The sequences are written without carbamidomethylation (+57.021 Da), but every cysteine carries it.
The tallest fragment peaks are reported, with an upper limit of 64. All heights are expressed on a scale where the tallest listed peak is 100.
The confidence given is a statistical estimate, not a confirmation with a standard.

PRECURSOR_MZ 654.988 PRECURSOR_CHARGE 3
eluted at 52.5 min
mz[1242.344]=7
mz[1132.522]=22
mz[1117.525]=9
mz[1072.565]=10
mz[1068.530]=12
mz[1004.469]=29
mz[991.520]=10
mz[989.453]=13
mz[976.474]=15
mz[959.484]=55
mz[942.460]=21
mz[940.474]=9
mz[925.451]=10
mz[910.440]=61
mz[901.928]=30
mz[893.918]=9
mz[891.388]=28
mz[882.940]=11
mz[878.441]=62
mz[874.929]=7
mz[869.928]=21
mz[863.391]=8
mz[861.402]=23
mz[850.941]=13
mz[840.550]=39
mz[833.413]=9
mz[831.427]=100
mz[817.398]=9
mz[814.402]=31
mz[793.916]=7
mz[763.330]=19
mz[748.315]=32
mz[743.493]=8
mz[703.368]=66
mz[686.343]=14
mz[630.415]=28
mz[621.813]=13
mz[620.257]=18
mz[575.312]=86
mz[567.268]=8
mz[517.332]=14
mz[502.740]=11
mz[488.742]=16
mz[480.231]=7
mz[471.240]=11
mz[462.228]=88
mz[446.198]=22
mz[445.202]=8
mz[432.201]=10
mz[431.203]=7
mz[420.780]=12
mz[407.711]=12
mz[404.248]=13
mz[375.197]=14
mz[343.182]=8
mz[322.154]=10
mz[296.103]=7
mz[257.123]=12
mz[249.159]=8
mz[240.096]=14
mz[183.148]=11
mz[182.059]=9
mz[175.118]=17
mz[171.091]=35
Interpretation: [Formyl]-WNRFMQLQQQISAER, 75%; or something unlisted, 25%
Precursor neutral mass: 1961.942 Da
Fragment annotation: 175.118 [y1]; 375.197 [y3]; 462.228 [y4]; 575.312 [y5]; 703.368 [y6]; 831.427 [y7]; 959.484 [y8]; 1072.565 [y9]; 763.330 [b5]; 891.388 [b6]; 446.198 [b6^2]; 1004.469 [b7]; 502.740 [b7^2]; 1132.522 [b8]; 445.202 [y4-NH3]; 686.343 [y6-NH3]; 343.182 [y6-H2O^2]; 814.402 [y7-NH3]; 942.460 [y8-NH3]; 471.240 [y8-H2O^2]; 863.391 [a6]; 976.474 [a7]; 257.123 [internal-QQ]

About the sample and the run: Proteolytic enzyme: trypsin. Instrument used: Orbitrap Fusion Lumos. Fragmentation used: HCD.